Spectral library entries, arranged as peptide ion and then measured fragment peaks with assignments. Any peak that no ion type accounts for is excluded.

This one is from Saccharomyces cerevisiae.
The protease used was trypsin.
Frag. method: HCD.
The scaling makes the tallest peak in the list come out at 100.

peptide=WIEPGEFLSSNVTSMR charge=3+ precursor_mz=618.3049
(102.055 7)(Imm-E) (120.081 100)(Imm-F) (159.093 10)(Imm-W) (175.120 19)(y1+)
(272.176 30)(a2+) (284.126 16)(EPG internal) (300.172 11)(b2+) (393.195 15)(y3+)
(431.193 11)(PGEF internal) (494.242 43)(y4+) (593.311 10)(y5+) (707.361 25)(y6+)
(712.329 16)(b6+) (794.389 19)(y7+) (859.404 20)(b7+) (864.391 14)(y8-NH3+)
(881.417 50)(y8+) (994.497 9)(y9+)
Confidence: 99%

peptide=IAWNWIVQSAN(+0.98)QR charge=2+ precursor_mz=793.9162
(101.071 18)(Imm-Q) (157.135 13)(a2+) (159.093 83)(Imm-W) (175.121 35)(y1+)
(185.129 17)(b2+) (303.179 100)(y2+) (485.252 17)(b4+) (489.247 13)(y4+)
(576.282 18)(y5+) (600.287 11)(y10-NH3++) (671.330 16)(b5+) (704.345 28)(y6+)
(803.407 59)(y7+) (916.499 40)(y8+) (1102.578 29)(y9+) (1216.630 17)(y10+)
Confidence: 90%